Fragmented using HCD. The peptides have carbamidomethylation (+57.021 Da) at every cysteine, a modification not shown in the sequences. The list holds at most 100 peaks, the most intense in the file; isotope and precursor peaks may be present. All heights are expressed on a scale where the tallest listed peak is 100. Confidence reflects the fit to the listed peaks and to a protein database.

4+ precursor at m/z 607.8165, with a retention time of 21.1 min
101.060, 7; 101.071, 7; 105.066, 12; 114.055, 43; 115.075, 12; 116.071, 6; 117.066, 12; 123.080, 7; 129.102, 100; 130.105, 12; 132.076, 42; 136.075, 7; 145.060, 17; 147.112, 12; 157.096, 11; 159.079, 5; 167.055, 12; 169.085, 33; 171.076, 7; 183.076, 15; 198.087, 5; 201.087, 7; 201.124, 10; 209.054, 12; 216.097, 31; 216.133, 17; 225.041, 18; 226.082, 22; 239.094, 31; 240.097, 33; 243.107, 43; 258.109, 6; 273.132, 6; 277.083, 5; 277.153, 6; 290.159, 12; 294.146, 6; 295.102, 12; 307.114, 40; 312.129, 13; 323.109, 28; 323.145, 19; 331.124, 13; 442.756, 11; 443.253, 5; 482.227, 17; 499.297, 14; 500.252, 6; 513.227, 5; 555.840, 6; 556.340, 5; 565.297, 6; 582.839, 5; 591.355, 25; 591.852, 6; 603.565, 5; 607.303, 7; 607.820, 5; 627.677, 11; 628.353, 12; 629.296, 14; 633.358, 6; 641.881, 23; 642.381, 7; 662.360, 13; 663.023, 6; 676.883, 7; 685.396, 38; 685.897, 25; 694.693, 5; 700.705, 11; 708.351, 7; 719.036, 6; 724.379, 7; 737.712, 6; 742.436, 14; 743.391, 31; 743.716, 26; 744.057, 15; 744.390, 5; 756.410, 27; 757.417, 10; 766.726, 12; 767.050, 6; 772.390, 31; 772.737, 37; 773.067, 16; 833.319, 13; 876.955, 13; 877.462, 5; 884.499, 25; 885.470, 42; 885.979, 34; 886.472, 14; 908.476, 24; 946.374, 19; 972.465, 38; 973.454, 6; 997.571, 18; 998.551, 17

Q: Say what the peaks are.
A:
ion	m/z
y4	500.252
y5	628.353
y6	756.410
y7	884.499
y7++	442.756
y8	997.571
y8++	499.297
y9++	555.840
y10++	591.355
y11++	641.881
y12++	685.396
y16++	885.470
y17+++	633.358
y18+++	662.360
y19+++	700.705
y20+++	724.379
y21+++	743.391
y22+++	772.390
b1	114.055
b2	201.087
b3	258.109
b10	946.374
y10-NH3++	582.839
y12-NH3++	676.883
y16-NH3++	876.955
b2-H2O	183.076
b3-H2O	240.097
precursor-NH3++++	603.565
internal SGA-H2O	198.087
internal SGA	216.097
internal SGAD	331.124
imm(Q)	101.071
y7++ M+1	443.253
y9++ M+1	556.340
y10++ M+1	591.852
y11++ M+1	642.381
y12++ M+1	685.897
y6 M+1	757.417
y16-NH3++ M+1	877.462
y16++ M+1	885.979

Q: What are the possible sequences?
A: [+42.0106]-ASGADSKGDDLSTAILKQKNRPN (0.99)